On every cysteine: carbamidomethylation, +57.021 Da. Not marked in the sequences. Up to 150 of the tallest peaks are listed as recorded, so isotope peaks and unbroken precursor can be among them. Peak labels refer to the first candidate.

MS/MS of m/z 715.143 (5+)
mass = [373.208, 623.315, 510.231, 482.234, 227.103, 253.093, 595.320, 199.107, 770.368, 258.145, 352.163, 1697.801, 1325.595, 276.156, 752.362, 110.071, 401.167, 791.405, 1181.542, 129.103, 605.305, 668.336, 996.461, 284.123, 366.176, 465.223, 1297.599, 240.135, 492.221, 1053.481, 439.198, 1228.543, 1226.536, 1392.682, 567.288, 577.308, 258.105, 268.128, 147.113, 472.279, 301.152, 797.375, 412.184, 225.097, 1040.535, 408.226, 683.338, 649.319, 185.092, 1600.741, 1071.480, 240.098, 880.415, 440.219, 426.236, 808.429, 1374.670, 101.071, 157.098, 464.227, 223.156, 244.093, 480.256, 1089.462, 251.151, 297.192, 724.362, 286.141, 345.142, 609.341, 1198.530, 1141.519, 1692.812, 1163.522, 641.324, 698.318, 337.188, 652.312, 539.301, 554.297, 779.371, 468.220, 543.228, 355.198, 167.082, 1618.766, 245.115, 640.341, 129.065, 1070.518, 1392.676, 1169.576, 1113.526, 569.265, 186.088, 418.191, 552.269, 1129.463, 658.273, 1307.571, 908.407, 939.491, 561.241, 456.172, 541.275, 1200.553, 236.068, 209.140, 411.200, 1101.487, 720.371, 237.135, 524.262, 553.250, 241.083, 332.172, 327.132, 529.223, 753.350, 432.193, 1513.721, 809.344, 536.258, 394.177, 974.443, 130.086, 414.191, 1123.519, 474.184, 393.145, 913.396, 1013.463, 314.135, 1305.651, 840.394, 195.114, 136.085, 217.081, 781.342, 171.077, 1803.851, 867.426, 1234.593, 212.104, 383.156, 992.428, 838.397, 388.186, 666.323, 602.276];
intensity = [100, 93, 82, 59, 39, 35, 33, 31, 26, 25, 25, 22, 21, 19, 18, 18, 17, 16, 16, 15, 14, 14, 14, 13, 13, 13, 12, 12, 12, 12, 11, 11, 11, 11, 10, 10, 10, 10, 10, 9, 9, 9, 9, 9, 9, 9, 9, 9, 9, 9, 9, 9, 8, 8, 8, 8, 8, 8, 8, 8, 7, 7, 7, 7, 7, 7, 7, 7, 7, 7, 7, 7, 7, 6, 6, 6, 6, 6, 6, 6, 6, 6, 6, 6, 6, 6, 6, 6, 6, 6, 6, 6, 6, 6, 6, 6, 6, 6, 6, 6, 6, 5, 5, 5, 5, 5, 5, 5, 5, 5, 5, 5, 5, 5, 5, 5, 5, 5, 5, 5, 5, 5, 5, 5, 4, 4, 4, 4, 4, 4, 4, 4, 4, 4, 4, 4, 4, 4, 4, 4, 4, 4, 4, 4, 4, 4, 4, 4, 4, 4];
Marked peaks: y1 +K = 147.113; y2 +E = 276.156; y3 +P = 373.208; y4 +V = 472.279; y5 +H = 609.341; y6 +D = 724.362; y8 +SK = 939.491; y9 +T = 1040.535; y10 +E = 1169.576; y11^2+ +Q = 649.319; y13 +TD = 1513.721; y14 +S = 1600.741; y15 +P = 1697.801; b3 +ASV = 258.145; b5 +DH = 510.231; b6 +I = 623.315; b7 +P = 720.371; b8 +A = 791.405; b12 = 1305.651; b13 +S = 1392.676; b15 +PE = 1618.766; b16^2+ +G = 838.397; b17 +Q = 1803.851; y1-H2O = 129.103; y1-NH3 = 130.086; y3-H2O = 355.198; y12-NH3^2+ = 698.318; y15-H2O^2+ = 840.394; b3-H2O = 240.135; b5-H2O = 492.221; b6-H2O = 605.305; b13-H2O = 1374.670; a5 = 482.234; a6 = 595.320; internal PST-H2O = 268.128; internal PEG = 284.123; internal PST = 286.141; internal PAK = 297.192; internal ESP = 314.135; internal QES-H2O = 327.132; internal QES = 345.142; internal VDH = 352.163; internal DHI = 366.176; internal PSTD = 401.167; internal PEGQ = 412.184; internal PAKE = 426.236; internal SKDH = 468.220; internal EQES = 474.184; internal KDHV = 480.256; internal PSTDQ = 529.223; internal PAKEQ = 554.297; internal PSTDQE = 658.273; internal PAKEQE = 683.338; immonium Q = 101.071; immonium H = 110.071
Rank 1: ASVDHIPAKEQESPEGQAPSTDQETSKDHVPEK 0.99
Molecular formula: C149H235N43O59
Calculated mass: 3570.6710 Da
Matched intensity: 52%
Bonds covered: 23 of 32
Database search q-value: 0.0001
Protein match: Uncharacterized protein (U3KPB9)
Protein's organism: Oryctolagus cuniculus
Neutral mass: 3570.679 Da
Order not fixed by the main ion series: A1-V3, D4-H5, K9-E12, P14-E15, T21-D22, S26-K27

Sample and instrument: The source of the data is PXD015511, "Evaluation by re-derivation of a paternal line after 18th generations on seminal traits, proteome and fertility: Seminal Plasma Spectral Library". Material from Oryctolagus cuniculus was analysed. Recorded for this sample: strain: paternal line R; material: seminal plasma; extract: 1D SDS-PAGE gel slices, in-gel trypsin digest. Protein digestion was performed with trypsin. These spectra were measured on TripleTOF 5600.